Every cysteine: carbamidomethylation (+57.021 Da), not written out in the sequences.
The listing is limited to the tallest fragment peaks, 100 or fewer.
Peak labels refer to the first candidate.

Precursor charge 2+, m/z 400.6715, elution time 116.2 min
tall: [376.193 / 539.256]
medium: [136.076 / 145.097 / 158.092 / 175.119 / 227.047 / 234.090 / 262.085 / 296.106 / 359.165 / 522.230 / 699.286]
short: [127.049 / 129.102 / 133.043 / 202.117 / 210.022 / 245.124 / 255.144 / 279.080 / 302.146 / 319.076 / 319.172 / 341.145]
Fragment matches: 175.12 -> y1 | 319.17 -> y3 | 376.19 -> y4 | 539.26 -> y5 | 699.29 -> y6 | 262.09 -> b2 | 158.09 -> y1-NH3 | 245.12 -> y2-NH3 | 302.15 -> y3-NH3 | 359.17 -> y4-NH3 | 522.23 -> y5-NH3 | 341.15 -> y6-H2O 2+ | 234.09 -> a2 | 133.04 -> Imm-C(cam) | 136.08 -> Imm-Y
Likeliest peptide: TCYGGSR (confidence 0.99)
Molecular formula: C31H49N11O12S
Calculated monoisotopic mass: 799.3283 Da
Precursor error: +0.2 ppm
Bond coverage: 5 of 6
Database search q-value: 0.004
Species: Homo sapiens
Termini: one end was not made by the enzyme

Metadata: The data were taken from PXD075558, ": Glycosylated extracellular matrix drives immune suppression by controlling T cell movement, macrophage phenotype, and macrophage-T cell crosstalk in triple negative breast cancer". The sample comes from Homo sapiens. Cleaved with trypsin. The peptides were measured on Q Exactive.